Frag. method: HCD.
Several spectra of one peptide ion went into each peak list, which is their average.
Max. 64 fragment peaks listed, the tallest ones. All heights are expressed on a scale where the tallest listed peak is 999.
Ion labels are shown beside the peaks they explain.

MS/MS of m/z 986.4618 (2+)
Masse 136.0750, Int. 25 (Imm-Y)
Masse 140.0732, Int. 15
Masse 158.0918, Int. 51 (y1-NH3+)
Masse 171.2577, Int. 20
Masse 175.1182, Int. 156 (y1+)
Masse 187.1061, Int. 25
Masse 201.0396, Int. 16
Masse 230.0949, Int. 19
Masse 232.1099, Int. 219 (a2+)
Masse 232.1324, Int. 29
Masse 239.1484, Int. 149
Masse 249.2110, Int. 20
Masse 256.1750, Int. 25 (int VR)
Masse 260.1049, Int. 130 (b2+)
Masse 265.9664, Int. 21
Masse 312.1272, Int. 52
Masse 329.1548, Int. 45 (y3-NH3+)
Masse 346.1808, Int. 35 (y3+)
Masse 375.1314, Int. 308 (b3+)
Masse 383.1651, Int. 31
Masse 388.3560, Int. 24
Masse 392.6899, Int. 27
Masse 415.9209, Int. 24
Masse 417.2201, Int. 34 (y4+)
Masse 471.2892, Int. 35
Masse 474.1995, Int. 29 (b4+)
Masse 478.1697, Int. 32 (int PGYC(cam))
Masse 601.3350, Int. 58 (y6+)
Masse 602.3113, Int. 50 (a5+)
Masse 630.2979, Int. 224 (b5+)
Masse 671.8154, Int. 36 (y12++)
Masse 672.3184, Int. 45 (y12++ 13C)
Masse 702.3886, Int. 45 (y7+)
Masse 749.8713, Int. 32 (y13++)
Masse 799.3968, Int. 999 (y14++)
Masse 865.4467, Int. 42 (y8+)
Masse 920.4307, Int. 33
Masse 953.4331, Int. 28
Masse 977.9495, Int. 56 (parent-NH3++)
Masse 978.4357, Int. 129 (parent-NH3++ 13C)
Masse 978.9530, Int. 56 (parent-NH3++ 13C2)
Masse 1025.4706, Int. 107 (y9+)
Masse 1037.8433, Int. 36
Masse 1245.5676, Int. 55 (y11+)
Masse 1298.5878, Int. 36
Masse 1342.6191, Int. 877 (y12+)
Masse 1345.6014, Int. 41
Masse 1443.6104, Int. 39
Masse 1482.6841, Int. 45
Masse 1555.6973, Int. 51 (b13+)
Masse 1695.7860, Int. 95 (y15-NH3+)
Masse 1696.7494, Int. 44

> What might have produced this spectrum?
C(cam)VDVRPGYC(cam)YTALANGR (99%)

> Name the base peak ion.
Ion: y14++. m/z: 799.3968. Corresponds to the last 14 residues (VRPGYCYTALANGR), charge 2+.